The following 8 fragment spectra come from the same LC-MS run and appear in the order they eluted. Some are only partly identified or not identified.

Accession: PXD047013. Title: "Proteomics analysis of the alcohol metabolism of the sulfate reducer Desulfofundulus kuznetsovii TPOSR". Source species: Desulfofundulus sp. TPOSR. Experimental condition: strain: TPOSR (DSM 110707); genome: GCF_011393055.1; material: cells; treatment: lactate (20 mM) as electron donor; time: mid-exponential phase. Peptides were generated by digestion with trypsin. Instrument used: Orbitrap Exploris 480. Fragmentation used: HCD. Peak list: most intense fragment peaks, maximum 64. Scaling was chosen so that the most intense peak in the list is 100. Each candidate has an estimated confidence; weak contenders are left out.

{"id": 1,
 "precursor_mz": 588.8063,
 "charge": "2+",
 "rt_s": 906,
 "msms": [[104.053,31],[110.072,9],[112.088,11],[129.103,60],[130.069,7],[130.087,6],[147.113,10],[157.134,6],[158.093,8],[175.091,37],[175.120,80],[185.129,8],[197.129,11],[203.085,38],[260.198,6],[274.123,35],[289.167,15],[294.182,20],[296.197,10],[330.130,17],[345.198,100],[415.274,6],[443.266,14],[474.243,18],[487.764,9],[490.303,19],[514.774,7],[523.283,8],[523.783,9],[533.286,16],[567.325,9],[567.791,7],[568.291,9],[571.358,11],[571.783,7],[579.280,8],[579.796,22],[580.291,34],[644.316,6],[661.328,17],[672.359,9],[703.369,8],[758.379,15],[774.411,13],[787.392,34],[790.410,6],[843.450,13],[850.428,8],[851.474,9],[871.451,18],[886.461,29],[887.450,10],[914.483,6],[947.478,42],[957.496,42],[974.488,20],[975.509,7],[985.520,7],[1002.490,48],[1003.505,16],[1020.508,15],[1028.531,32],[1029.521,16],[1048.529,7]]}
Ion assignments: 104.053 = M immonium, 112.088 = R-NH3 immonium, 158.093 = y1-NH3, 175.091 = a2, 175.120 = y1, 203.085 = b2, 274.123 = b3, 345.198 = y5²⁺, 487.764 = y8²⁺, 514.774 = y9-NH3²⁺, 523.283 = y9²⁺, 523.783 = y9²⁺ isotope, 533.286 = y4, 579.796 = precursor-H2O²⁺, 580.291 = precursor-NH3²⁺, 644.316 = b6, 672.359 = y5-NH3, 787.392 = y6-NH3, 843.450 = a8, 871.451 = b8, 886.461 = y7-NH3, 957.496 = y8-NH3, 974.488 = a9, 1002.490 = b9, 1028.531 = y9-NH3
Candidates:
1. MAAVDRNIMR (confidence 95%)
Modified residues: none; Error: +6.6 ppm; Intensity explained: 59%

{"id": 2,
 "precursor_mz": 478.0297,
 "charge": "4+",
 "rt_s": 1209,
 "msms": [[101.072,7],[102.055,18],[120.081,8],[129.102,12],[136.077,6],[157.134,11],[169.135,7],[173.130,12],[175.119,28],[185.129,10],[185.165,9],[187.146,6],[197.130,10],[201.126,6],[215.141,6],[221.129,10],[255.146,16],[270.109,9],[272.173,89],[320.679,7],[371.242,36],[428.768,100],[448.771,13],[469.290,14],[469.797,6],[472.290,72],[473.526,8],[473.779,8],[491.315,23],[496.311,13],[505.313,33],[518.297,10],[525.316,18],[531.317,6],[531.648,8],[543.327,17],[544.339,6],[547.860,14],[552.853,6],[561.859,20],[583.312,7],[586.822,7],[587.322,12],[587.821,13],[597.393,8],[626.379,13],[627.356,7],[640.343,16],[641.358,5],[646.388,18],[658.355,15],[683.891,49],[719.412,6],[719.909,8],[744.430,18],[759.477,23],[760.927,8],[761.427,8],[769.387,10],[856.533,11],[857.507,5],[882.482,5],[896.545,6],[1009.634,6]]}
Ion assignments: nothing assigned
Candidates: no peptide assigned

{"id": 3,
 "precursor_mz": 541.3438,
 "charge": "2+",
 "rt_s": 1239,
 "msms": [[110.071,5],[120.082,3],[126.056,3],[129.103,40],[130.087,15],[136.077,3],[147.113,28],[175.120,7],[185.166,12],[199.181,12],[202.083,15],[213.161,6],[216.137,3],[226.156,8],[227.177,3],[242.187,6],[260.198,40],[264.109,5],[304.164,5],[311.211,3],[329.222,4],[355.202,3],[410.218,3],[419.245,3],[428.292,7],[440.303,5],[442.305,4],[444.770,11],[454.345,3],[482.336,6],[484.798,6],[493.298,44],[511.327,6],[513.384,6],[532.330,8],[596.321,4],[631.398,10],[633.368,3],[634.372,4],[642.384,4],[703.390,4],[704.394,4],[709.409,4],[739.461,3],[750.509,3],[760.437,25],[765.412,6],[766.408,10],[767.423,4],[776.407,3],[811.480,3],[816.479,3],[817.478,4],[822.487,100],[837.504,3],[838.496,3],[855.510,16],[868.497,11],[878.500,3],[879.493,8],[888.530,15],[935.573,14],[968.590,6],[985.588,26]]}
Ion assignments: nothing assigned
Candidates: not identified

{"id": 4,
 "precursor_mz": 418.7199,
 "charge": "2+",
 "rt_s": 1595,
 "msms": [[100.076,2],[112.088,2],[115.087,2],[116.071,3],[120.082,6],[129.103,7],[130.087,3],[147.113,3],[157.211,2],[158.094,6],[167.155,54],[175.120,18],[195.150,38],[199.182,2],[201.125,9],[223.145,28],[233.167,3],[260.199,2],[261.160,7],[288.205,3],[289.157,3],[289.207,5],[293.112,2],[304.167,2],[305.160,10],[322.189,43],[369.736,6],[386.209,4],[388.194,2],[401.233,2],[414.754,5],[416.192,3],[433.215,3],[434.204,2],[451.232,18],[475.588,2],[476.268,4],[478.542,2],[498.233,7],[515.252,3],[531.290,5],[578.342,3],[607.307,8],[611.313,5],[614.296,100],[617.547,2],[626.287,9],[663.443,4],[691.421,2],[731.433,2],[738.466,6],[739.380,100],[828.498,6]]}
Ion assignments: nothing assigned
Candidates: unknown

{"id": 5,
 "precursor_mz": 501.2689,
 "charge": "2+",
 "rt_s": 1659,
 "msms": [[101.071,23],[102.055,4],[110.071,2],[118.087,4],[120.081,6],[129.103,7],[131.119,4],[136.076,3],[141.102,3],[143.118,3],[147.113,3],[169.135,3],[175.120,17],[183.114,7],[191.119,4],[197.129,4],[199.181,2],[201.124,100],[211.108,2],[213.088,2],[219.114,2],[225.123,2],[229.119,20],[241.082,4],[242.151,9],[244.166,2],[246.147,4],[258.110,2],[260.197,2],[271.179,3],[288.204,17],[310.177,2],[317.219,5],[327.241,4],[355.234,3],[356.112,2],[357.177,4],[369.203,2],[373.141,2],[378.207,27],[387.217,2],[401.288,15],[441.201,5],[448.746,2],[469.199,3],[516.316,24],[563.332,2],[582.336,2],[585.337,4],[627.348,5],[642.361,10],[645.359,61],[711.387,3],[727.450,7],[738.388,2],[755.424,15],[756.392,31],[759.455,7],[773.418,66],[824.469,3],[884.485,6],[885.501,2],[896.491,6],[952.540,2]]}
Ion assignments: 101.071 = Q immonium, 102.055 = E immonium, 175.120 = y1, 201.124 = a2, 211.108 = b2-H2O, 229.119 = b2, 242.151 = int(LQ), 258.110 = int(QE), 271.179 = y2-NH3, 288.204 = y2, 357.177 = b3, 378.207 = y6-H2O²⁺, 387.217 = y6²⁺, 401.288 = y3, 469.199 = b4-NH3, 516.316 = y4, 627.348 = y5-H2O, 645.359 = y5, 756.392 = y6-NH3, 773.418 = y6
Candidates:
1. DLQEDILR (confidence 95%)
Modified residues: none; Error: +4.3 ppm; Intensity explained: 72%

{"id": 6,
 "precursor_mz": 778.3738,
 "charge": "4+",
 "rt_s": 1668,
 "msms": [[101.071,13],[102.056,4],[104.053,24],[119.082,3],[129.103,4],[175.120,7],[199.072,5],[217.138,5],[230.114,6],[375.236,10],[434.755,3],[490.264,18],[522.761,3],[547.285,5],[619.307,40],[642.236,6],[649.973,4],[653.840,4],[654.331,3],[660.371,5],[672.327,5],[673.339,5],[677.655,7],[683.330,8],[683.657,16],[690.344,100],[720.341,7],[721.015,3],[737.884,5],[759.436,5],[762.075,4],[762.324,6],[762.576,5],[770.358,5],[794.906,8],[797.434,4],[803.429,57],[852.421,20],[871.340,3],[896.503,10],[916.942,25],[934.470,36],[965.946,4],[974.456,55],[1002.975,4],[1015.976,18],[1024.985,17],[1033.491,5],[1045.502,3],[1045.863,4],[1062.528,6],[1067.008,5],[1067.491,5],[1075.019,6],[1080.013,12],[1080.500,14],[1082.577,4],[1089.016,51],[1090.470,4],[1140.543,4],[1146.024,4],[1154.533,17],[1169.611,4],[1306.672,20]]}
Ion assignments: nothing assigned
Candidates: unidentified

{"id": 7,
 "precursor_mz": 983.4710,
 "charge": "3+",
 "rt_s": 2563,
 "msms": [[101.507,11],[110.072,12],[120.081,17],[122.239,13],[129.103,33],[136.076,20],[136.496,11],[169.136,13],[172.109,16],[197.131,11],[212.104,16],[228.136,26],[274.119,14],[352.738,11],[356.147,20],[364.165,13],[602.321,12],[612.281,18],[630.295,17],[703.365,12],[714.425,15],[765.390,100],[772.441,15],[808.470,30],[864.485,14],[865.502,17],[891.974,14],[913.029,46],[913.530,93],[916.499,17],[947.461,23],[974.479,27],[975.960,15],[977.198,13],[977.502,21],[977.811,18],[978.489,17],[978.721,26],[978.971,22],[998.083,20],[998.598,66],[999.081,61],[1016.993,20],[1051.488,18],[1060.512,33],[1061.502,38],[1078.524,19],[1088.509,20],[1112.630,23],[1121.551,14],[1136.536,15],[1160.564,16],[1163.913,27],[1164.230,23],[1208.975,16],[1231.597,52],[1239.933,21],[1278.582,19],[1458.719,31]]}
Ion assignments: nothing assigned
Candidates: no confident match

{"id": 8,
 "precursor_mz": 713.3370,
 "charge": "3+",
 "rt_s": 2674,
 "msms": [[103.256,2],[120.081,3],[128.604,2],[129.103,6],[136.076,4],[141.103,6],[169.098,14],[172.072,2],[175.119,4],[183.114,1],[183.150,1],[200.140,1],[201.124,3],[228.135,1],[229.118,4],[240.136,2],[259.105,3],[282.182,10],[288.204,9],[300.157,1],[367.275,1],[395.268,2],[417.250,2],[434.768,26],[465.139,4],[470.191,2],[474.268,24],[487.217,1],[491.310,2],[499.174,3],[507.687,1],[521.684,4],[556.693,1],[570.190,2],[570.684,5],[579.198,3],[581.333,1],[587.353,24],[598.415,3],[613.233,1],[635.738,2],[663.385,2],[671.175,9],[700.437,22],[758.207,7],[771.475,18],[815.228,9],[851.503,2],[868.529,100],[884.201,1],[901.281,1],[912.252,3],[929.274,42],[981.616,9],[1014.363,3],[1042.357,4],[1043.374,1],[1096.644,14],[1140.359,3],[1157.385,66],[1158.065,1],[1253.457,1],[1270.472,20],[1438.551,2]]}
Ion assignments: nothing assigned
Candidates: none found